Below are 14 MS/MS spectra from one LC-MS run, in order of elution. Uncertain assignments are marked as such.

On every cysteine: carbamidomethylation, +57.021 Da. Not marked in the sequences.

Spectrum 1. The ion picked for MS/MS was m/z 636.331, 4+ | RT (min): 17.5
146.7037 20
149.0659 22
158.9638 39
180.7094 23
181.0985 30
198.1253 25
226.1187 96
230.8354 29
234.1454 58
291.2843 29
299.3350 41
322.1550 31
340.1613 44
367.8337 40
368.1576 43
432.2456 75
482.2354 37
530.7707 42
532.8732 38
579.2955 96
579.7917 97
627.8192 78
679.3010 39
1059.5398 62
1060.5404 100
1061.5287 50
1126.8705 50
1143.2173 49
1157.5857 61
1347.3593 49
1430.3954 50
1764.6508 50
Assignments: 234.1454: y2, 432.2456: y4, 482.2354: y10++, 1060.5404: y11, 530.7707: y11++, 1157.5857: y12, 579.2955: y12++, 627.8192: y13++, 340.1613: int. PQN, 579.7917: y12++ M+1
Top hit: TKPQNAAQKPSHPPPNSSAATPTSK
Posterior probability: 0.90

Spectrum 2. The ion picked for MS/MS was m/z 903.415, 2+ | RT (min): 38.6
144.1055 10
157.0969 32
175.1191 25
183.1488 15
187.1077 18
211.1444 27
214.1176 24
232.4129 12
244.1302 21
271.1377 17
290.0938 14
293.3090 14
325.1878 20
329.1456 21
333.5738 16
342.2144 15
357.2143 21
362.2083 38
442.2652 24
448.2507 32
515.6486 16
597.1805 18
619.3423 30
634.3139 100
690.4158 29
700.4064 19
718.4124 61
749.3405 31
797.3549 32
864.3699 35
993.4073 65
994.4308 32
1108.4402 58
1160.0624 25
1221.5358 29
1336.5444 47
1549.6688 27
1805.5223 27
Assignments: 175.1191: y1, 448.2507: y4, 634.3139: y6, 749.3405: y7, 864.3699: y8, 993.4073: y9, 1108.4402: y10, 1221.5358: y11, 1336.5444: y12, 1549.6688: y15, 157.0969: b2, 214.1176: int. VGG, 329.1456: int. GGVD
Top hit: GVVGGVDLDEDDGEATTR selected as M+1
Posterior probability: 0.99

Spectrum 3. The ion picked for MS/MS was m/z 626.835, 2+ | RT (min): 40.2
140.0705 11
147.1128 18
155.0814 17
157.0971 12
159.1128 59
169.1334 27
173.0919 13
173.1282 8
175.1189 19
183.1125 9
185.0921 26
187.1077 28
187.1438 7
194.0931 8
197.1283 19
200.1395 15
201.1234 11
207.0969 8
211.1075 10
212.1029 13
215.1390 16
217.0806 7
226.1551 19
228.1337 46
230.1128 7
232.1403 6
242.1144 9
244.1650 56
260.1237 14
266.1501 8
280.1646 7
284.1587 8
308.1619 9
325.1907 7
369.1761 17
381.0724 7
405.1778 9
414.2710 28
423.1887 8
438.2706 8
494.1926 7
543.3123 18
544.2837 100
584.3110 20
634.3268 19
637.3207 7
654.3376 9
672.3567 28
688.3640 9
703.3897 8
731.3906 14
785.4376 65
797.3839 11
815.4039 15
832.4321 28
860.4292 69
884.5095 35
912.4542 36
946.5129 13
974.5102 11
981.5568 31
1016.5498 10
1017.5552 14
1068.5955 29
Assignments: 175.1189: y1, 232.1403: y2, 544.2837: y5, 815.4039: y8, 912.4542: y9, 228.1337: b2, 438.2706: b4, 797.3839: y8-H2O, 211.1075: b2-NH3, 200.1395: a2, 369.1761: int. PGVD
Top hit: INLPGVDPTNGR
Posterior probability: 0.99

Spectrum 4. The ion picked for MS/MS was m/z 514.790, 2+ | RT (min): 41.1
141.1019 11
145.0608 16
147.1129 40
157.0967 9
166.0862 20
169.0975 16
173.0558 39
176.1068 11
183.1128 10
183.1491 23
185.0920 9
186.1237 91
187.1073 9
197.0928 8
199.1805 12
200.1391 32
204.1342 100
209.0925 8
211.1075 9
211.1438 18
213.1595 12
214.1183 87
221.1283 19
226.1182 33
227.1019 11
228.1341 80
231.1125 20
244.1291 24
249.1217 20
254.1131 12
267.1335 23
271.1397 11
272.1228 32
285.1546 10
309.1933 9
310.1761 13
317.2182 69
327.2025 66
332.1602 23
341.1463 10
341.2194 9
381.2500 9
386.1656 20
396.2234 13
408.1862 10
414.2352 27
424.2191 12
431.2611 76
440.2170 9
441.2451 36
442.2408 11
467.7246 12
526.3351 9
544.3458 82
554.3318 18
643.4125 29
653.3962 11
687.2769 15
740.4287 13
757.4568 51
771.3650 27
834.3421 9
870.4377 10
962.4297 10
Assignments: 147.1129: y1, 204.1342: y2, 317.2182: y3, 431.2611: y4, 544.3458: y5, 643.4125: y6, 757.4568: y7, 173.0558: b2, 272.1228: b3, 386.1656: b4, 186.1237: y2-H2O, 187.1073: y2-NH3, 414.2352: y4-NH3, 740.4287: y7-NH3, 254.1131: b3-H2O, 145.0608: a2, 244.1291: a3, 271.1397: int. GVN, 285.1546: int. NIG, 327.2025: int. NVI, 341.2194: int. INI, 441.2451: int. NVIN
Top hit: DGVNVINIGK
Posterior probability: 0.99

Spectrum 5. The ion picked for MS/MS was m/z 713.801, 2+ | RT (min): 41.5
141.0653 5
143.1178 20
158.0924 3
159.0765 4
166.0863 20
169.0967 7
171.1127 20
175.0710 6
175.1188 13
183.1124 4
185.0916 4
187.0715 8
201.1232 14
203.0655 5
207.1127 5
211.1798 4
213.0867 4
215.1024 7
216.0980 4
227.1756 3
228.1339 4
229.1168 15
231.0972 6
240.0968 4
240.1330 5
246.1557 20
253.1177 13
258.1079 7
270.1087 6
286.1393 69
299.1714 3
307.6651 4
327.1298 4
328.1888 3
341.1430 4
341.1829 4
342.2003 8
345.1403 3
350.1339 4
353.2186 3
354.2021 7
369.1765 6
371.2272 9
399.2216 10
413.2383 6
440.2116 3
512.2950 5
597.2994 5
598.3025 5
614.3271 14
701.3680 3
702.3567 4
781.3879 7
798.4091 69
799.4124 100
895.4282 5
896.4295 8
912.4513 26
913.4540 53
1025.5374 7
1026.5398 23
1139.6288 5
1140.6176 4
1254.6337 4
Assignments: 166.0863: y1, 253.1177: y2, 187.0715: b2, 258.1079: b3, 345.1403: b4, 350.1339: y3-H2O, 240.0968: b3-H2O, 327.1298: b4-H2O, 159.0765: a2
Top hit: ADASQEQTEVDSF
Posterior probability: 0.80

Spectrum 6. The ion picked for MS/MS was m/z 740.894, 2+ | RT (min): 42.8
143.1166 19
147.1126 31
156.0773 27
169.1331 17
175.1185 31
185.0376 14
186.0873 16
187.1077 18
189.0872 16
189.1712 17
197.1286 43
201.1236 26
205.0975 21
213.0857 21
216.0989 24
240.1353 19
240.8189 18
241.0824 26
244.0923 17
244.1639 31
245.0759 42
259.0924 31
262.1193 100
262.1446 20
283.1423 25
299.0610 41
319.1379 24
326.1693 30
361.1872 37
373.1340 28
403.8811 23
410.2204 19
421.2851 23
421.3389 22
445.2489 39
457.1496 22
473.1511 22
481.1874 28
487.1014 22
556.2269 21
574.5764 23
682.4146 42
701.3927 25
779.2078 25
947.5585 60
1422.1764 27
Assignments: 147.1126: y1, 244.1639: y2, 682.4146: y6, 947.5585: y9, 205.0975: b2, 319.1379: b3
Top hit: FGNASGPPAPVELPK
Posterior probability: 0.75

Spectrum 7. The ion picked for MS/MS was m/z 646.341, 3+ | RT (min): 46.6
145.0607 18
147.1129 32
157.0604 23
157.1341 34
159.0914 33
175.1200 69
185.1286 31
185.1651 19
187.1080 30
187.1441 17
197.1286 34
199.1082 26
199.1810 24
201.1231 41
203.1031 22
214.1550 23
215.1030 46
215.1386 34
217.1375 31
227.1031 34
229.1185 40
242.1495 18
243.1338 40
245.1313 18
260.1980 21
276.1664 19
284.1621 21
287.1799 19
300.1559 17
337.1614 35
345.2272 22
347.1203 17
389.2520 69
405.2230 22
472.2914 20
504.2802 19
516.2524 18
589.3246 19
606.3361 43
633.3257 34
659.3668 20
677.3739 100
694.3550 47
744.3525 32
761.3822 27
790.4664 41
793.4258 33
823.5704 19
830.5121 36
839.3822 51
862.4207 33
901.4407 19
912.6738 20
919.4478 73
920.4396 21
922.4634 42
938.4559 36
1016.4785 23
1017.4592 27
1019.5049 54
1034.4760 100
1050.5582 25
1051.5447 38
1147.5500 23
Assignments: 175.1200: y1, 276.1664: y2, 389.2520: y3, 504.2802: y4, 633.3257: y5, 761.3822: y6, 862.4207: y7, 919.4478: y8, 1034.4760: y9, 1147.5500: y10, 337.1614: b3, 606.3361: b6, 677.3739: b7, 790.4664: b8, 744.3525: y6-NH3, 901.4407: y8-H2O, 1016.4785: y9-H2O, 1017.4592: y9-NH3, 245.1313: b5-H2O++, 659.3668: b7-H2O
Top hit: QAHIGVALLN(deam)GTQEDLTR
Posterior probability: 0.90

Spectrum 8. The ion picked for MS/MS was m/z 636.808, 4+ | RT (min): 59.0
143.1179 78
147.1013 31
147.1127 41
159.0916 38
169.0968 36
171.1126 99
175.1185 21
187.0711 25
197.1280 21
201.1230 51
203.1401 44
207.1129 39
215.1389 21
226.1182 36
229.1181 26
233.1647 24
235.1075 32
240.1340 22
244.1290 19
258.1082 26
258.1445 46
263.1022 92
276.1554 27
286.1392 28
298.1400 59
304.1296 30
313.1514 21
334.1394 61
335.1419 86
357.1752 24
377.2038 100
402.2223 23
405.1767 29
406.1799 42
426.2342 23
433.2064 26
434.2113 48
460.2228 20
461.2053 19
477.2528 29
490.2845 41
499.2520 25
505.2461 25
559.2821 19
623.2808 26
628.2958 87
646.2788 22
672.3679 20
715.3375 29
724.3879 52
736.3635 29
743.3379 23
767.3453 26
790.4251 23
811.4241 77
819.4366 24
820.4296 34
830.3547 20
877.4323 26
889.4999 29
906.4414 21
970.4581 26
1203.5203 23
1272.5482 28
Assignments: 147.1127: y1, 276.1554: y2, 377.2038: y3, 490.2845: y4, 724.3879: y6, 811.4241: y7, 877.4323: y16++, 499.2520: b5, 628.2958: b6, 646.2788: b12++, 767.3453: b14++, 258.1445: y2-H2O, 313.1514: b3-H2O, 298.1400: int. PAE, 426.2342: int. KPAE, 461.2053: int. PAEY
Top hit: SDKPAEYN(deam)GGRDLESLSSFITEK
Posterior probability: 0.95

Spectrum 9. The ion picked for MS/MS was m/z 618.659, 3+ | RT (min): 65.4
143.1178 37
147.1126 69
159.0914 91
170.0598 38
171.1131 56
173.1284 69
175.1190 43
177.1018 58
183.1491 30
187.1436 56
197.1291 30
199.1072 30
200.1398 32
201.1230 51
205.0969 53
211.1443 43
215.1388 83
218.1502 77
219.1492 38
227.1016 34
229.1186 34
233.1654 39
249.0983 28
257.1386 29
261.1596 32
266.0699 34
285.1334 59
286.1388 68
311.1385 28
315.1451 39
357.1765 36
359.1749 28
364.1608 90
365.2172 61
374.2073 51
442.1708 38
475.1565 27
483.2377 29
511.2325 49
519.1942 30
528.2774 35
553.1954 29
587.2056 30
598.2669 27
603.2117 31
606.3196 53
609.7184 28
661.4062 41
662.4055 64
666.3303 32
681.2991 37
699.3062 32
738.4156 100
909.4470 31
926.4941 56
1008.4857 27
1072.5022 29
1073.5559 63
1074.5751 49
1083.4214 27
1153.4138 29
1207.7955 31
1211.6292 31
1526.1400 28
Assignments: 147.1126: y1, 218.1502: y2, 365.2172: y3, 528.2774: y4, 738.4156: y6, 926.4941: y8, 1073.5559: y9, 171.1131: b2, 200.1398: y2-H2O, 201.1230: y2-NH3, 909.4470: b8-H2O, 143.1178: a2, 286.1388: int. STP, 364.1608: int. PEH, 374.2073: int. PLY, 699.3062: int. PEHFST
Top hit: IGFVPEHFSTPLYFAK selected as M+1
Posterior probability: 0.99

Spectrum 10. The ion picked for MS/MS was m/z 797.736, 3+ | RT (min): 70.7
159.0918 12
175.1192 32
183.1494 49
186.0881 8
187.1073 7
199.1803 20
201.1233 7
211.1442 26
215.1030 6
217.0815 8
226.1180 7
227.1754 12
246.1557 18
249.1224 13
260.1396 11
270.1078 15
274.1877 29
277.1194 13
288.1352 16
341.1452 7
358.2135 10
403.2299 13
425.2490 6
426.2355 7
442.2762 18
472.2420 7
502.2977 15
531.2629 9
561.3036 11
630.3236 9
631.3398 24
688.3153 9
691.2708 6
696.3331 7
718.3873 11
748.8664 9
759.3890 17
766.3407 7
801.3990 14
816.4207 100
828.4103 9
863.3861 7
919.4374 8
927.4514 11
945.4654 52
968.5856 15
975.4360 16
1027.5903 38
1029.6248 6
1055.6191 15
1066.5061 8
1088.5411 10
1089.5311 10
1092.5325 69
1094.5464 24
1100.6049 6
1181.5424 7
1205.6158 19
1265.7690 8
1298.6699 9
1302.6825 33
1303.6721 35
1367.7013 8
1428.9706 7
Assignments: 175.1192: y1, 274.1877: y2, 403.2299: y3, 502.2977: y4, 631.3398: y5, 816.4207: y7, 945.4654: y8, 1092.5325: y9, 1205.6158: y10, 1302.6825: y11, 288.1352: b2, 531.2629: b4, 630.3236: b5, 975.4360: b8, 1298.6699: b11, 927.4514: y8-H2O, 260.1396: a2, 183.1494: int. LP-CO, 186.0881: int. GQ, 187.1073: int. DV-CO, 211.1442: int. LP, 215.1030: int. DV, 217.0815: int. ES, 249.1224: int. FE-CO, 277.1194: int. FE, 358.2135: int. PLF, 472.2420: int. KDVE, 159.0918: immonium W
Top hit: TWKDVESELPLFEGQEVEVR selected as M+1
Posterior probability: 0.99

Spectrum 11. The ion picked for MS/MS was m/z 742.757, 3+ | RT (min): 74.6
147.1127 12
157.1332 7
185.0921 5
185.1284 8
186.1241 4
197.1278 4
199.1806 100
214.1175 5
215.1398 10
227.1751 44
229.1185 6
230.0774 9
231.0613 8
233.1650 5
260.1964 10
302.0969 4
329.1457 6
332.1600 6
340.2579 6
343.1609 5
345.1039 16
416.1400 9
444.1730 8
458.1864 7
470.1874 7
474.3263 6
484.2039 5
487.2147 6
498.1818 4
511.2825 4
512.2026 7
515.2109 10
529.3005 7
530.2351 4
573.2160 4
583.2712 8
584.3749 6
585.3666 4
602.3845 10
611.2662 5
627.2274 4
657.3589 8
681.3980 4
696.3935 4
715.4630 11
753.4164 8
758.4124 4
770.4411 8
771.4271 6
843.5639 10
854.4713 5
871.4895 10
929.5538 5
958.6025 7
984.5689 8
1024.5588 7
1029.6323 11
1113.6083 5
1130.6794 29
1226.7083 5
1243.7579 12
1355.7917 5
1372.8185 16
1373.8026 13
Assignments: 147.1127: y1, 260.1964: y2, 474.3263: y4, 602.3845: y5, 715.4630: y6, 843.5639: y7, 958.6025: y8, 1029.6323: y9, 1130.6794: y10, 1243.7579: y11, 1372.8185: y12, 227.1751: b2, 340.2579: b3, 854.4713: b8, 584.3749: y5-H2O, 585.3666: y5-NH3, 1355.7917: y12-NH3, 199.1806: a2, 157.1332: int. LA-CO, 185.1284: int. LA, 186.1241: int. NV-CO, 197.1278: int. IT-H2O, 214.1175: int. NV, 215.1398: int. IT, 229.1185: int. VE, 230.0774: int. DN, 231.0613: int. DD, 302.0969: int. ADD, 329.1457: int. DNV, 343.1609: int. NVE, 345.1039: int. DDN, 416.1400: int. ADDN, 444.1730: int. DDNV, 458.1864: int. DNVE
Top hit: LILADDNVEITADKLQTLIK
Posterior probability: 0.99

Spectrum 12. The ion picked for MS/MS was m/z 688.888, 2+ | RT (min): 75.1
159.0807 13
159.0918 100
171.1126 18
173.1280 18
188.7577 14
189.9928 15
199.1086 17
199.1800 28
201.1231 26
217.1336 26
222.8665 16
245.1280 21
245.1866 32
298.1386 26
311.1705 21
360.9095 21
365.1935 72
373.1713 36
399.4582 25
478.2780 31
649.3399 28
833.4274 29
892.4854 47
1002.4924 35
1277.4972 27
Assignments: 245.1866: y2, 365.1935: b3, 478.2780: b4, 649.3399: b6, 833.4274: b8, 159.0918: immonium W
Top hit: LNHLNGPSWLIL
Posterior probability: 0.90

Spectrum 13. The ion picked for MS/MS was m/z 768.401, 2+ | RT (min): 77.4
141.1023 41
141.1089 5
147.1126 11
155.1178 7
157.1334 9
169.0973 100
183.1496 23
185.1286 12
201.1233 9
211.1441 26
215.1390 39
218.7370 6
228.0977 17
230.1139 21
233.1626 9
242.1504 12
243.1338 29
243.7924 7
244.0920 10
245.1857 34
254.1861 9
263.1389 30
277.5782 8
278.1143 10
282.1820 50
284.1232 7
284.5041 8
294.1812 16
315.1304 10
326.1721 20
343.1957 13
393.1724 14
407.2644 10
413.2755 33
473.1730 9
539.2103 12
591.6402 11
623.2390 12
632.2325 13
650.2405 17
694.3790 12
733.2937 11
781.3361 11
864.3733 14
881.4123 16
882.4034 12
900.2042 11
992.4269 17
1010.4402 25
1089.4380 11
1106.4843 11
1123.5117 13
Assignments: 245.1857: y2, 413.2755: y4, 243.1338: b2, 781.3361: b7, 1010.4402: b9, 864.3733: b8-H2O, 992.4269: b9-H2O, 215.1390: a2, 282.1820: int. LPA, 343.1957: int. TQL
Top hit: IESSSNYTQLPAIL
Posterior probability: 0.90

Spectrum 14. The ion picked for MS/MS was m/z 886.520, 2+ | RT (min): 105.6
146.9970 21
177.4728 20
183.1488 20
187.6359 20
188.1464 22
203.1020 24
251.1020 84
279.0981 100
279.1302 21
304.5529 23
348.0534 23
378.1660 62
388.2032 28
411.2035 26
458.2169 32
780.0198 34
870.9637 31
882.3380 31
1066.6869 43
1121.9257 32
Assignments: 1066.6869: y10, 279.0981: b2, 378.1660: b3, 251.1020: a2
Top hit: DYVLSQGALRPLLTLL
Posterior probability: 0.60

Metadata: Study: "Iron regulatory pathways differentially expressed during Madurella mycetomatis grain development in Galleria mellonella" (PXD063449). The sample under study is from Madurella mycetomatis. The sample: strain: MM55; material: mycelia; treatment: iron limitation; time: 7 days; medium: iron-deplete yeast nitrogen base with glucose and glutamine, pH 6.5; extract: SDS lysate, FASP tryptic digest. Protein digestion was performed with trypsin. The spectra come from Q Exactive, and fragmentation was by HCD.